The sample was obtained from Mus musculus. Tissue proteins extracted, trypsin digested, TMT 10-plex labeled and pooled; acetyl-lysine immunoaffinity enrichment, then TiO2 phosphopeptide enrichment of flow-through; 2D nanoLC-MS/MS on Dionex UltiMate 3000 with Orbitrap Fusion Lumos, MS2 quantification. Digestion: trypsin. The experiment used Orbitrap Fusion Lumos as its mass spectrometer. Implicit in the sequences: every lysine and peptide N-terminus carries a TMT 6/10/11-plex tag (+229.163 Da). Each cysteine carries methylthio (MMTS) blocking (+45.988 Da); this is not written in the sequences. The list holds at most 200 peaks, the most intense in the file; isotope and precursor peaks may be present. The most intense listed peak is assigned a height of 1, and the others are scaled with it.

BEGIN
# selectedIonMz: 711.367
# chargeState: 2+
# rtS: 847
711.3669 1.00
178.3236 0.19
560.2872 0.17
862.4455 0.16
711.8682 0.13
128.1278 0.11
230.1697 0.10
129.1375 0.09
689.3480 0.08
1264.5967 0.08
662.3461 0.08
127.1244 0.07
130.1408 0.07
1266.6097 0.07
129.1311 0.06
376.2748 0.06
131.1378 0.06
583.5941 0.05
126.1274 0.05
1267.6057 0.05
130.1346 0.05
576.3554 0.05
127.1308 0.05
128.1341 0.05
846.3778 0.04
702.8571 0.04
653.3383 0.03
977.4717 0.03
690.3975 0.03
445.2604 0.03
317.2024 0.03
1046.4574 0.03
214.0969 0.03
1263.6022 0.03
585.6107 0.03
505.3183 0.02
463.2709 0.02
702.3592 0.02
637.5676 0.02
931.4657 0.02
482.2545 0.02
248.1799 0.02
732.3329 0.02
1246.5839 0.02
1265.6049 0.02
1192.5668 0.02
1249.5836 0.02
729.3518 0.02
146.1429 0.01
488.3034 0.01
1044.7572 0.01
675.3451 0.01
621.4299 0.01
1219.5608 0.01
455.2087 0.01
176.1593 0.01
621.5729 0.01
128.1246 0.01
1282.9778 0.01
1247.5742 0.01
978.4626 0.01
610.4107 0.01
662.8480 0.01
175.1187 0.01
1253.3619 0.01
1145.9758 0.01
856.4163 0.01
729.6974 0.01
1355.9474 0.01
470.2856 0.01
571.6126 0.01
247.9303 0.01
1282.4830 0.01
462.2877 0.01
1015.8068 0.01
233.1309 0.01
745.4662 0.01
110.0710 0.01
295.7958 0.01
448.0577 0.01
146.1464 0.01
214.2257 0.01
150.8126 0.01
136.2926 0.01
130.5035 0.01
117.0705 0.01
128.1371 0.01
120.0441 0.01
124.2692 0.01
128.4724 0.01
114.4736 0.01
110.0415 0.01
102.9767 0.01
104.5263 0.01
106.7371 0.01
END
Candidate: SQDGN(+0.98)NAEK
Probability: 0.98
Formula: C52[13C]8H98N14[15N]2O23; Calculated monoisotopic mass: 1420.7200 Da; Explained intensity: 66%; Bonds covered: 7 of 8; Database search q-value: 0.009; Species: Mus musculus
Peak identities: 126.1274 reporter ion, 127.1244 reporter ion, 127.1308 reporter ion, 128.1246 reporter ion, 128.1278 reporter ion, 128.1341 reporter ion, 128.1371 reporter ion, 129.1311 reporter ion, 129.1375 reporter ion, 130.1346 reporter ion, 130.1408 reporter ion, 131.1378 reporter ion, 230.1697 whole tag, 317.2024 b1, 376.2748 y1, 445.2604 b2, 505.3183 y2, 560.2872 b3, 576.3554 y3, 690.3975 y4, 702.3592 parent-H2O²⁺, 702.8571 parent-NH3²⁺, 711.3669 parent²⁺, 711.8682 parent²⁺ M+1, 732.3329 b5, 846.3778 b6, 862.4455 y6, 977.4717 y7, 1046.4574 b8